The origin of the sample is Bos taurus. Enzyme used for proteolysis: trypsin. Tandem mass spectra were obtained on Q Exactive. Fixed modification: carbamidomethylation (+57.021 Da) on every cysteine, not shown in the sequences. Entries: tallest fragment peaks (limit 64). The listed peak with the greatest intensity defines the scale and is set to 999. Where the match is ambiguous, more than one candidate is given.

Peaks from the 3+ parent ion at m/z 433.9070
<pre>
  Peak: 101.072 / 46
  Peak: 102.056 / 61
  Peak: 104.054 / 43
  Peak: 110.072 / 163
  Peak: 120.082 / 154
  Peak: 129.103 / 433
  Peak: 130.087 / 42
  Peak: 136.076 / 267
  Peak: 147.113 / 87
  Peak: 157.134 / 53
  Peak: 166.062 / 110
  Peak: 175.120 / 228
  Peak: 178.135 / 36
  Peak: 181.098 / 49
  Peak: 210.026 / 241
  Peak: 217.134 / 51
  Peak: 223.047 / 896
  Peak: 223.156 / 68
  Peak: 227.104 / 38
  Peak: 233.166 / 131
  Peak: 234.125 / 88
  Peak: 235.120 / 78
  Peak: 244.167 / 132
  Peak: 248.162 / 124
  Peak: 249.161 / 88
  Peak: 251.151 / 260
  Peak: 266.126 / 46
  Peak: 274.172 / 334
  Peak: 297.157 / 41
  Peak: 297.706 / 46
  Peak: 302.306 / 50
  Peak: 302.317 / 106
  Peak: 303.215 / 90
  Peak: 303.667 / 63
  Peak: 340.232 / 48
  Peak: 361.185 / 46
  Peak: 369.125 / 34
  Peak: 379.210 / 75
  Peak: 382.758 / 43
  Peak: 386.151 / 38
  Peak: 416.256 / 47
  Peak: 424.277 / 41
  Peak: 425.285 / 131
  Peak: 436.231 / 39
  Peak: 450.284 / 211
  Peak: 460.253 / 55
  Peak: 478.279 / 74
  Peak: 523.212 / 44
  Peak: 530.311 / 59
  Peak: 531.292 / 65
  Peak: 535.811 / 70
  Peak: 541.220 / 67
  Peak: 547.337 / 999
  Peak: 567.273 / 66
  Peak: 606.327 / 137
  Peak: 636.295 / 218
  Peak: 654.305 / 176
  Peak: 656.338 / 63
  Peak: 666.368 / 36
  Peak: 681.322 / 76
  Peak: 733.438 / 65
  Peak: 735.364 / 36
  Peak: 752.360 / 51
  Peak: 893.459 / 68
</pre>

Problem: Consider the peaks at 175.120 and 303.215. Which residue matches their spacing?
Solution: Observed difference: 128.095. Matching residue: lysine (K). Residue mass: 128.095.

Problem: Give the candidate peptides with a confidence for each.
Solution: LHQGMSVPFKR
Assignment confidence: 99%

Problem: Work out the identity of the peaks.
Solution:
y(1)	175.120
y(2)	303.215
y(3)	450.284
y(4)	547.337
y(4)++	274.172
y(6)	733.438
b(2)	251.151
b(3)	379.210
b(4)	436.231
b(5)	567.273
b(6)	654.305
y(3)-NH3++	217.134
y(4)-NH3	530.311
b(6)-H2O	636.295
b(7)-H2O	735.364
a(2)	223.156
internal-HQ	266.126
Imm-Q	101.072
Imm-M	104.054
Imm-H	110.072
Imm-F	120.082